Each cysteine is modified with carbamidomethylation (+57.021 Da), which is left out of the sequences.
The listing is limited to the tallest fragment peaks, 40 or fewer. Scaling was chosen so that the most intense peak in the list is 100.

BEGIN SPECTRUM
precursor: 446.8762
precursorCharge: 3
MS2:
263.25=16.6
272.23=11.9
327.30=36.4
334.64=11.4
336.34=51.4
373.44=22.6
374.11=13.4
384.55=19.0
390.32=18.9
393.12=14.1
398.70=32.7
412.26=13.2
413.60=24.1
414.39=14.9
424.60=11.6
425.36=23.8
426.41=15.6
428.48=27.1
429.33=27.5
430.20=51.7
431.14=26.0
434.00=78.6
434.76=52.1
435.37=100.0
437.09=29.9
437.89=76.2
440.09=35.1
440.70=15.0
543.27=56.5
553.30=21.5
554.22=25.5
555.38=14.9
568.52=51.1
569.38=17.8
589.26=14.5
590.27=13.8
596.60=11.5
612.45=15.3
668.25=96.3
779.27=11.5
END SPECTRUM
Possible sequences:
#1 RDGTLQNEM(ox)MK, 60%
#2 RDGTLQNEMM(ox)K, 40%
Too few site-determining ions to place the modification firmly.
Source protein: Alpha-actinin, sarcomeric (CGI_10003110, K1RH58) | Location: 602-612 | Organism: Magallana gigas | Precursor neutral mass: 1337.607 Da
Peak identities (first sequence): b(5)-H2O 2+ 263.25 | b(5) 2+ or b(2) 272.23 | b(6)-H2O 2+ 327.30 | y(5) 2+ 334.64 | b(6) 2+ 336.34 | b(7) 2+ 393.12 | y(6) 2+ 398.70 | b(4) 430.20 | b(5) 543.27 | y(4) 554.22 | y(5) 668.25 | y(6)-NH3 779.27

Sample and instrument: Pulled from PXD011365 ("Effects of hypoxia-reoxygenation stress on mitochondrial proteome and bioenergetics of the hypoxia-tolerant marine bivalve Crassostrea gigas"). Sample from Magallana gigas. Recorded for this sample: material: gill mitochondria; extract: phosphoprotein-enriched mitochondrial proteins. Digestion was done with trypsin. Fragments were measured at unit resolution, so match them within 0.5 m/z.